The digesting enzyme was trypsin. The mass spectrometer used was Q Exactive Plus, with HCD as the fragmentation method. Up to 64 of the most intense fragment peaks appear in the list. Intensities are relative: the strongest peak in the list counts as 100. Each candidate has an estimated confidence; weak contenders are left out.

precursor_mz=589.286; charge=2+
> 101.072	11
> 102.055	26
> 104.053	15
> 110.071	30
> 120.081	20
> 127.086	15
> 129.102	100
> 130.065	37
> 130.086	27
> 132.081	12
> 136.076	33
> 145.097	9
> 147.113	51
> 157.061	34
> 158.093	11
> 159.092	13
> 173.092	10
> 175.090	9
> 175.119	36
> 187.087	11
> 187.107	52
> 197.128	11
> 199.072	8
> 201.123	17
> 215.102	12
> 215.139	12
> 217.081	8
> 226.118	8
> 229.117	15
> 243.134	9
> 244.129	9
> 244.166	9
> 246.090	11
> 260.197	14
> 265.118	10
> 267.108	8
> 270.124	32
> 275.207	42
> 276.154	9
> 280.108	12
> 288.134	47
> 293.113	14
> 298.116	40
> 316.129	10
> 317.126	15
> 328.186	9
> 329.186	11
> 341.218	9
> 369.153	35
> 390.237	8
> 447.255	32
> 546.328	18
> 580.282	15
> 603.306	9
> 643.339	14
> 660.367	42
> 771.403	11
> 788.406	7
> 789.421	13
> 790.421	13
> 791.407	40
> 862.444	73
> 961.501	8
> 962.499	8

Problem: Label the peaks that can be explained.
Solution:
y1: 147.113
y2: 275.207
y3: 390.237
y4: 447.255
y5: 546.328
y6: 660.367
y7: 791.407
y8: 862.444
b2: 316.129
y1-H2O: 129.102
y1-NH3: 130.086
y6-NH3: 643.339
b2-H2O: 298.116
b3-H2O: 369.153
a1: 102.055
a2: 288.134
p-H2O++: 580.282
internal DK: 244.129
internal MN: 246.090
internal AMN: 317.126
imm. M: 104.053
imm. W: 159.092

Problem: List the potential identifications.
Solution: EWAMNVGDKK (confident, 99%)

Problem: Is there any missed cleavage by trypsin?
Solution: 1 found, after K9.

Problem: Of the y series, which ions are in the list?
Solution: y1, y2, y3, y4, y5, y6, y7 and y8.

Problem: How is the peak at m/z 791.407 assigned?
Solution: The peak at m/z 791.407 is assigned to y7, which represents the last 7 residues (MNVGDKK), charge 1+.